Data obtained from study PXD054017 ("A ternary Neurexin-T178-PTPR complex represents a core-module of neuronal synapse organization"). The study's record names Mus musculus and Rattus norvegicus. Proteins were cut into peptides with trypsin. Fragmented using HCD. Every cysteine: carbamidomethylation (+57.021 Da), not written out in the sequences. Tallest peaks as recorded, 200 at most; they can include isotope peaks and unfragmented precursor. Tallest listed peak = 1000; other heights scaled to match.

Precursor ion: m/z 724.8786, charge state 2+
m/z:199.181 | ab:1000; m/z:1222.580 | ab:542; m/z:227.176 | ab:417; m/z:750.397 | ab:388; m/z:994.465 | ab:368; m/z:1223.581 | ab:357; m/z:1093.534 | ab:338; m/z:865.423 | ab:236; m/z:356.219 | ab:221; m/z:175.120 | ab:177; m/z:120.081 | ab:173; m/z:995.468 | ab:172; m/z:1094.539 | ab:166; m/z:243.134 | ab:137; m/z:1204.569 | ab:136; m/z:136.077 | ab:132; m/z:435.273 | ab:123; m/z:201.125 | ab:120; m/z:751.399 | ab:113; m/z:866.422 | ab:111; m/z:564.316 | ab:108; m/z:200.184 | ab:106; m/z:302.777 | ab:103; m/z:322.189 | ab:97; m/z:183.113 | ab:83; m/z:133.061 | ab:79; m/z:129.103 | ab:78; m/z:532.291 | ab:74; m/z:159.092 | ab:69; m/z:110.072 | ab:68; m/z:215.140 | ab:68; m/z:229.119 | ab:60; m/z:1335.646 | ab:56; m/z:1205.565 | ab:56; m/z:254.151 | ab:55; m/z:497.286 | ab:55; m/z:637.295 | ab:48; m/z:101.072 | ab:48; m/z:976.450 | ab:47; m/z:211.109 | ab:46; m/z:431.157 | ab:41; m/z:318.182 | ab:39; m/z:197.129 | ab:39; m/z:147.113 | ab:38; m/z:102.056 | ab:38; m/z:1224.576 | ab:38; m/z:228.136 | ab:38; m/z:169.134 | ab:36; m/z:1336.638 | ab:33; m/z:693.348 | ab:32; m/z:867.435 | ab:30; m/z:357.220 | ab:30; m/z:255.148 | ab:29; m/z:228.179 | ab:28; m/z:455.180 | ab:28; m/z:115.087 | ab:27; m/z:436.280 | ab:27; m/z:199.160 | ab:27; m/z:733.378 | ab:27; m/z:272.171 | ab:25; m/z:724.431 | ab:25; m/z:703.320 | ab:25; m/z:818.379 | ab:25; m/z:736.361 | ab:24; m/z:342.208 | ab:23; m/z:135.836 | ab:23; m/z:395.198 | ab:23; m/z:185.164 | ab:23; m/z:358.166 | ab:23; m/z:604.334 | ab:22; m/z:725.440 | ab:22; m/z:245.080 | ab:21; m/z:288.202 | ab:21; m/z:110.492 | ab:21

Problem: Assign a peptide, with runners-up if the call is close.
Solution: IIEVEDWEIFR [very strong]

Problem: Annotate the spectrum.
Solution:
102.056	Imm-E
120.081	Imm-F
159.092	Imm-W
175.120	y1
199.181	a2
200.184	a2 iso1
201.125	internal EV-CO
211.109	internal EV-H2O
215.140	internal IE-CO
227.176	b2
228.179	b2 iso1
229.119	internal EV
243.134	internal IE
245.080	internal ED
322.189	y2
356.219	b3
357.220	b3 iso1
431.157	internal EDW
435.273	y3
436.280	y3 iso1
564.316	y4
750.397	y5
751.399	y5 iso1
865.423	y6
866.422	y6 iso1
976.450	y7-H2O
994.465	y7
995.468	y7 iso1
1093.534	y8
1094.539	y8 iso1
1204.569	y9-H2O
1205.565	y9-H2O iso1
1222.580	y9
1223.581	y9 iso1
1224.576	y9 iso2

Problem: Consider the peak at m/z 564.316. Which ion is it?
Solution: m/z 564.316 is y4: the last 4 residues (EIFR), charge 1+.

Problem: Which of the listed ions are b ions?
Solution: b2 and b3.